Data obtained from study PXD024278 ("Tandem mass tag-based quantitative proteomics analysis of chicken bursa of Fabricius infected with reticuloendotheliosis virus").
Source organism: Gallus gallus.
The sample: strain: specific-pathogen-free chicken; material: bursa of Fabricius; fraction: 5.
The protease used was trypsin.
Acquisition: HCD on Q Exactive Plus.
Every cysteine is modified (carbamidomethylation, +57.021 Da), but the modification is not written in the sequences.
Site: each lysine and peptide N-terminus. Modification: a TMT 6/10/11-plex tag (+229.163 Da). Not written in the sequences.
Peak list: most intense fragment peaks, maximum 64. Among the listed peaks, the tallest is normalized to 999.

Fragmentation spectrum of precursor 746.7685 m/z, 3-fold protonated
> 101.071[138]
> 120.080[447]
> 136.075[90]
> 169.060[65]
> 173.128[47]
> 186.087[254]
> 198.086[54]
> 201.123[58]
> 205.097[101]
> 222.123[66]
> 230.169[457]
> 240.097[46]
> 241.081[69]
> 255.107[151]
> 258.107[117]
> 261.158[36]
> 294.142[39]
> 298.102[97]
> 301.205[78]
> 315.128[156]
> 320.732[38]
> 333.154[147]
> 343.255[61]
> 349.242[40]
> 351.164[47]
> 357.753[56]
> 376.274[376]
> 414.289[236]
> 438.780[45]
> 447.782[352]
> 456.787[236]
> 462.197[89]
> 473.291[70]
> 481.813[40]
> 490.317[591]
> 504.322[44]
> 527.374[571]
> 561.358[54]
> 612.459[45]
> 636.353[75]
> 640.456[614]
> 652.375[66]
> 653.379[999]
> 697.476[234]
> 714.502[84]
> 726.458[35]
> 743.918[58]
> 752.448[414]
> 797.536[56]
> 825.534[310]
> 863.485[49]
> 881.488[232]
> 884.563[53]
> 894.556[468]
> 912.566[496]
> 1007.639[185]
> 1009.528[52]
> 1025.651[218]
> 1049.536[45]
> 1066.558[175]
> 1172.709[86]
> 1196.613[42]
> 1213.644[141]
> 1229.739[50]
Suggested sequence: LALIGQSIFGQEVYNK
Conf.: firm, 99%
Modifications: only the fixed ones
Chemical formula: C98[13C]8H170N22[15N]2O28
Error: +0.5 ppm
Intensity explained: 82%
Cleavages seen: 15 of 15
Protein match: 10-formyltetrahydrofolate dehydrogenase (ALDH1L2, A0A8V0YC05)
Location: 25-40
Organism: Gallus gallus
Marked peaks:
> 101.071[138] [imm. Q]
> 120.080[447] [imm. F]
> 136.075[90] [imm. Y]
> 169.060[65] [?]
> 173.128[47] [internal SI-CO]
> 186.087[254] [internal GQ]
> 198.086[54] [?]
> 201.123[58] [internal SI]
> 205.097[101] [internal FG]
> 222.123[66] [?]
> 230.169[457] [whole tag]
> 240.097[46] [internal QE-H2O]
> 241.081[69] [?]
> 255.107[151] [?]
> 258.107[117] [internal QE]
> 261.158[36] [internal IF]
> 294.142[39] [?]
> 298.102[97] [?]
> 301.205[78] [?]
> 315.128[156] [internal GQE]
> 320.732[38] [?]
> 333.154[147] [internal FGQ]
> 343.255[61] [b1]
> 349.242[40] [?]
> 351.164[47] [?]
> 357.753[56] [?]
> 376.274[376] [y1]
> 414.289[236] [b2]
> 438.780[45] [?]
> 447.782[352] [?]
> 456.787[236] [?]
> 462.197[89] [internal FGQE]
> 473.291[70] [y2-NH3]
> 481.813[40] [?]
> 490.317[591] [y2]
> 504.322[44] [?]
> 527.374[571] [b3]
> 561.358[54] [?]
> 612.459[45] [a4]
> 636.353[75] [y3-NH3]
> 640.456[614] [b4]
> 652.375[66] [?]
> 653.379[999] [y3]
> 697.476[234] [b5]
> 714.502[84] [?]
> 726.458[35] [?]
> 743.918[58] [?]
> 752.448[414] [y4]
> 797.536[56] [a6]
> 825.534[310] [b6]
> 863.485[49] [y5-H2O]
> 881.488[232] [y5]
> 884.563[53] [?]
> 894.556[468] [b7-H2O]
> 912.566[496] [b7]
> 1007.639[185] [b8-H2O]
> 1009.528[52] [?]
> 1025.651[218] [b8]
> 1049.536[45] [y7-NH3]
> 1066.558[175] [y7]
> 1172.709[86] [b9]
> 1196.613[42] [y8-NH3]
> 1213.644[141] [y8]
> 1229.739[50] [b10]